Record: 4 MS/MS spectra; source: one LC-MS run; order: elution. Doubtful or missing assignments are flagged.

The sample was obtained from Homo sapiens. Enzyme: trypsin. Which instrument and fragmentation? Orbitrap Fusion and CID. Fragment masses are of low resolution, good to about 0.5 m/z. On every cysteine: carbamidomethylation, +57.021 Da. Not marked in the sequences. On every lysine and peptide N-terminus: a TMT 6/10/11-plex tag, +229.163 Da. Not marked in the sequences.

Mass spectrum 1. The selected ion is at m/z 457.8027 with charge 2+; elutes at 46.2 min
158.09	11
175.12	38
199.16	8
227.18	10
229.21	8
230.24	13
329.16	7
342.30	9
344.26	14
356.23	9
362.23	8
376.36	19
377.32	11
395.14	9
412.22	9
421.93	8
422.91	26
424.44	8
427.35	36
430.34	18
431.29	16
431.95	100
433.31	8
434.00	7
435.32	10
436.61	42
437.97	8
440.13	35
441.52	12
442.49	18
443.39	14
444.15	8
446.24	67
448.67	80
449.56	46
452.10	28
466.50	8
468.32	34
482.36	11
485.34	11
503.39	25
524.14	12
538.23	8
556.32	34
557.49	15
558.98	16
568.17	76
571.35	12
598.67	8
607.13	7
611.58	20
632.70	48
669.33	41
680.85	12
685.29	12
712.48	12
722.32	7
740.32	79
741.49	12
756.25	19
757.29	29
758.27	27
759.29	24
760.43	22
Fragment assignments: no assignments
Possible identities: no peptide assigned

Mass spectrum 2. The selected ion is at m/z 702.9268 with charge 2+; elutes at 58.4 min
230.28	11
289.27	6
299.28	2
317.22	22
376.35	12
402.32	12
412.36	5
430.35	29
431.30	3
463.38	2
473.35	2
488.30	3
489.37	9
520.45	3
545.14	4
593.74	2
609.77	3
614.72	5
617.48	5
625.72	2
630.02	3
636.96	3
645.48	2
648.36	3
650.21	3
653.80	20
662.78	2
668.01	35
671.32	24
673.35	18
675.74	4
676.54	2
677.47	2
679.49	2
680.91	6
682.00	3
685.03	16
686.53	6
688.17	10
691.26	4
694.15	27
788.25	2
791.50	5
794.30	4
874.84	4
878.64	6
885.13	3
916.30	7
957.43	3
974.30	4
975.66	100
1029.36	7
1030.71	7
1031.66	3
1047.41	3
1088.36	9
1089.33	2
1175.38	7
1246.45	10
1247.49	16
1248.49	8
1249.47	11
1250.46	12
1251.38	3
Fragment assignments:
289.27 a1
317.22 b1
376.35 y1
402.32 a2
412.36 b2-18
430.35 b2
431.30 b2 M+1
488.30 y7(2+)
489.37 y2
617.48 y3
673.35 a5
686.53 y4-18
694.15 precursor-18(2+)
788.25 b6
791.50 y5
878.64 y6
975.66 y7
Possible identities:
#1 SLPSSSQLK	probable
Calculated mass: 1403.8390 Da; Precursor error: +0.1 ppm; Taxon: Homo sapiens

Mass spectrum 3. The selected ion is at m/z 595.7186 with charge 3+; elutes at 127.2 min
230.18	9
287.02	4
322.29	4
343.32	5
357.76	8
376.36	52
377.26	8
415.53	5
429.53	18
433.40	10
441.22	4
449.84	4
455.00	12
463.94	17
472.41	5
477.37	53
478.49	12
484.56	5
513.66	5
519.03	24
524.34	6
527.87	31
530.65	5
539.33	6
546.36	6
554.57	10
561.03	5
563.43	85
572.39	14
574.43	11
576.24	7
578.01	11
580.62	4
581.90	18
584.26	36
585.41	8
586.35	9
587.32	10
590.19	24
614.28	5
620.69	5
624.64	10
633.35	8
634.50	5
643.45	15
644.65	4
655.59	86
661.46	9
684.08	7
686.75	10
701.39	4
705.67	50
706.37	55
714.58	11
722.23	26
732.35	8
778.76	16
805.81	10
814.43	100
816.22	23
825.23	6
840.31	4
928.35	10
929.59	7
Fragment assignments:
343.32 b1
376.36 y1
377.26 y1 M+1
429.53 b6(2+)
433.40 y2
546.36 y3
586.35 y9(2+) or a4
614.28 b4
633.35 y4
686.75 y11(2+)
701.39 b5
705.67 b12(2+)
722.23 y12(2+)
732.35 y5
Possible identities:
#1 IASLSRPVVSLGK	probable
Calculated mass: 1784.1289 Da; Precursor error: +2.8 ppm; Taxon: Homo sapiens

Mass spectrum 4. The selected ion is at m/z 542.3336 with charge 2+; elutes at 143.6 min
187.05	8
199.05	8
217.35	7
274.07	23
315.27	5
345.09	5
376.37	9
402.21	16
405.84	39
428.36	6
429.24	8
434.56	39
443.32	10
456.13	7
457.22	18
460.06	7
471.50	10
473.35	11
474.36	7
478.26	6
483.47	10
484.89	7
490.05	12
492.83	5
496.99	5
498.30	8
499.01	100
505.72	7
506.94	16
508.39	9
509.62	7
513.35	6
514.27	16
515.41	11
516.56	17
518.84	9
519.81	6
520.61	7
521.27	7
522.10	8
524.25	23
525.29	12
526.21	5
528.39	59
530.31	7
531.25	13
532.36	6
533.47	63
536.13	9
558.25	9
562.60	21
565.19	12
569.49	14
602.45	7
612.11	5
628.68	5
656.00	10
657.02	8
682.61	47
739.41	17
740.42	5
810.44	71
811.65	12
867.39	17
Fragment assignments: no assignments
Possible identities: unknown